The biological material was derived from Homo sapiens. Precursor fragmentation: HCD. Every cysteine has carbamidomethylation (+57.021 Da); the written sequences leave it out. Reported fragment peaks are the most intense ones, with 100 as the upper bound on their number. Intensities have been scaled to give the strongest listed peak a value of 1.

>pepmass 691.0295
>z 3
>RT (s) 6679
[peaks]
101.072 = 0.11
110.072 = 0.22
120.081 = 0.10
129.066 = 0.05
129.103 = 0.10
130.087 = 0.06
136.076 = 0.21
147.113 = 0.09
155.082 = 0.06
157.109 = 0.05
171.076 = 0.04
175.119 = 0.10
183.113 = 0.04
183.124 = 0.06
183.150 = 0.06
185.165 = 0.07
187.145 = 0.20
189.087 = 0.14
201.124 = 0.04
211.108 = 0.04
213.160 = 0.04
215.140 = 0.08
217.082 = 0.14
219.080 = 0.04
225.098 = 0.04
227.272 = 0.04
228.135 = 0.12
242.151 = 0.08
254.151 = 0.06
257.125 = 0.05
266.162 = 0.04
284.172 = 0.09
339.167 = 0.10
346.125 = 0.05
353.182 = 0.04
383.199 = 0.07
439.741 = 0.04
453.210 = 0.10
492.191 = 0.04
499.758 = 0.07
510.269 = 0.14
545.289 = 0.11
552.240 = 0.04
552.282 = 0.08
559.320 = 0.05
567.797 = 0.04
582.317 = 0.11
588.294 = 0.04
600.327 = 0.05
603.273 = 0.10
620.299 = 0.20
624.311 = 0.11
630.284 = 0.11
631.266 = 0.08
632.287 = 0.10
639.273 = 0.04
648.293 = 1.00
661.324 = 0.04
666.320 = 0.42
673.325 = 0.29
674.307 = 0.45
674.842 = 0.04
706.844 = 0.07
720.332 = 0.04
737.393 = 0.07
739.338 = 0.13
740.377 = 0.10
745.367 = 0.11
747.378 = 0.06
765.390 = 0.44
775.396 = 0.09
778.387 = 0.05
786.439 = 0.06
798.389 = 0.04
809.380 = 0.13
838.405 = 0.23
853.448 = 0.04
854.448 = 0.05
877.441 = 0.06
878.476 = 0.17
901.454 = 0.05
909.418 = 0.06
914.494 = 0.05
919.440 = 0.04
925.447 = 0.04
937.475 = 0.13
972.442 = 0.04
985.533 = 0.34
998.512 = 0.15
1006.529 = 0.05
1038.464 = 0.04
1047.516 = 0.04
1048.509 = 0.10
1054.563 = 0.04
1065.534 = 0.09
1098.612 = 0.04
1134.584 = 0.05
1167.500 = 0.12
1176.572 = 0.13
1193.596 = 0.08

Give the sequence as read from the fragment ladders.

With m/z 691.0295 and charge 3+, the precursor has a neutral mass of 2070.067 Da.

The y ladder begins at 19.018 (water plus a proton) and is read from the C-terminus:
y1 147.113: +128.095 = K
y2 284.172: +137.059 = H
y4 510.269: +226.097 = possibly E + P (order not shown)
y5 624.311: +114.042 = N
y6 739.338: +115.027 = D
y7 838.405: +99.067 = V
y8 937.475: +99.070 = V
y9 1065.534: +128.059 = Q
y10 1193.596: +128.062 = Q
From the final y ion to the whole peptide (MH+): 877.48 = an open gap

b ladder, read from the N-terminal end, beginning with a proton (1.007):
b2 225.098: +224.091 = possibly H + S (order not shown)
b4 453.210: +228.112 = possibly D + L/I, or E + V, or M + P (order not shown)
b5 552.282: +99.072 = V
b6 666.320: +114.038 = N
b7 765.390: +99.070 = V
b8 878.476: +113.086 = L/I
b9 1006.529: +128.053 = Q
b10 1134.584: +128.055 = Q

Result: <gap 224.091><gap 228.112>VNVLQQVVDN<gap 226.097>HK, incomplete where a mass is shown. I and L are not distinguished.

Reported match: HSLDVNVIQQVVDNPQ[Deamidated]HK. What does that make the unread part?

- HS: calculated 224.091, observed 224.091
- LD: calculated 228.111, observed 228.112
- PQ[Deamidated]: calculated 226.095, observed 226.097
Calculated mass 2070.049 Da; observed 2070.067 Da.

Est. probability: 0.90
Ions assigned: 101.072 (imm(Q)), 110.072 (imm(H)), 129.103 (y1-H2O), 130.087 (y1-NH3), 147.113 (y1), 225.098 (b2), 266.162 (y2-H2O), 284.172 (y2), 383.199 (b7++), 439.741 (b8++), 453.210 (b4), 510.269 (y4), 552.282 (b5), 567.797 (b10++), 588.294 (y10-H2O++), 624.311 (y5), 666.320 (b6), 737.393 (a7), 739.338 (y6), 747.378 (b7-H2O), 765.390 (b7), 838.405 (y7), 878.476 (b8), 937.475 (y8), 1006.529 (b9), 1047.516 (y9-H2O), 1048.509 (y9-NH3), 1065.534 (y9), 1134.584 (b10), 1176.572 (y10-NH3), 1193.596 (y10)